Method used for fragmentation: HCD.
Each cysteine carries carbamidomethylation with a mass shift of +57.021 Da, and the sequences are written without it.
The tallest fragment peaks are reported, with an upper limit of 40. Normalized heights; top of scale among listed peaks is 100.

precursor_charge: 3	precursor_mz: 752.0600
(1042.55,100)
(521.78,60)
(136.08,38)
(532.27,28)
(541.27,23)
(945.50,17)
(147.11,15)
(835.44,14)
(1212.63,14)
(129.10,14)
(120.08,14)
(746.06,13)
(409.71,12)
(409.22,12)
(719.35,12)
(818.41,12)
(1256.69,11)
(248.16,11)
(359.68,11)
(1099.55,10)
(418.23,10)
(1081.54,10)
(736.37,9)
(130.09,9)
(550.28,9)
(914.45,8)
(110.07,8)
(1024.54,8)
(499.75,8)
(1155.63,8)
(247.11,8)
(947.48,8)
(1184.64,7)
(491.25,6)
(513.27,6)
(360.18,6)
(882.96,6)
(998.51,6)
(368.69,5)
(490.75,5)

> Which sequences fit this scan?
#1 QPREPQVYTLPPSRDELTK - very likely, 90%

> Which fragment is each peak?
{"y1-H2O": 129.10, "y1-NH3": 130.09, "Y immonium": 136.08, "y1": 147.11, "y2": 248.16, "b6-H2O++": 359.68, "b6-NH3++": 360.18, "b6++": 368.69, "b7-H2O++": 409.22, "b7-NH3++": 409.71, "b7++": 418.23, "b8-H2O++": 490.75, "b8-NH3++": 491.25, "b8++": 499.75, "y9-NH3++": 513.27, "y9++": 521.78, "b9-H2O++": 541.27, "b9++": 550.28, "b6-NH3": 719.35, "b6": 736.37, "precursor-H2O+++": 746.06, "b7-NH3": 818.41, "b7": 835.44, "b15++": 882.96, "y8": 945.50, "b16++": 947.48, "b8": 998.51, "y9-H2O": 1024.54, "y9": 1042.55, "b9-H2O": 1081.54, "b9": 1099.55, "y10": 1155.63, "a10": 1184.64, "b10": 1212.63, "y11": 1256.69}

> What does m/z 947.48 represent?
Ion b16++ is the peak at m/z 947.48: the first 16 residues (QPREPQVYTLPPSRDE), charge 2+.

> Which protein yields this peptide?
Immunoglobulin gamma-1 heavy chain (P0DOX5), residues 344 to 362; the same sequence is also encoded elsewhere (other genes: 1).

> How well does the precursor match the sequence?
Compared with the calculated m/z (752.0657), the error amounts to -7.6 ppm.

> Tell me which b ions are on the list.
b6, b7, b8, b9, b10, b15 and b16.